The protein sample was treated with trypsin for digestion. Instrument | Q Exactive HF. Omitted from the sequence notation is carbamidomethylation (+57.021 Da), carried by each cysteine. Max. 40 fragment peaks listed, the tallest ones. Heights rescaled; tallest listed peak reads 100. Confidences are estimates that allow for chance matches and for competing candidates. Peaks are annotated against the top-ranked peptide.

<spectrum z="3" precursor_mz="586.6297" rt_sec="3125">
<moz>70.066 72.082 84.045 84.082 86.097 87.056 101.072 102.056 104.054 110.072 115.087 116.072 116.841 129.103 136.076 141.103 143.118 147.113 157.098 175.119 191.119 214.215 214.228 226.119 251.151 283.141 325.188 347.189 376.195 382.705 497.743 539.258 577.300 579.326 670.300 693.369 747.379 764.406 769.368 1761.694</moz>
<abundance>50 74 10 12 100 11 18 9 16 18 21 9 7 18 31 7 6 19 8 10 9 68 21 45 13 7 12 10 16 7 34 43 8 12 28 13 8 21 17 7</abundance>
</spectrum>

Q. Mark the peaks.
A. 175.119: y1, 376.195: y3, 539.258: y4, 670.300: y5, 769.368: y6, 497.743: y8(2+), 251.151: b2, 579.326: b5, 693.369: b6, 347.189: b6(2+), 764.406: b7, 382.705: b7(2+), 747.379: b7-NH3, 226.119: int(PQ), 283.141: int(NAP), 325.188: int(PQV), 70.066: immonium P, 72.082: immonium V, 84.045: immonium Q-NH3, 86.097: immonium L/I, 87.056: immonium N, 101.072: immonium Q, 104.054: immonium M, 110.072: immonium H, 136.076: immonium Y

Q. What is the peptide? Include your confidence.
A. LHSLQNAPQVMYSNR (prob. 0.99)

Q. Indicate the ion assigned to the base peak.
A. m/z 86.097 = immonium L/I; the immonium ion of leucine or isoleucine.

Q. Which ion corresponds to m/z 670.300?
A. m/z 670.300 is identified as y5, representing the last 5 residues (MYSNR), charge 1+.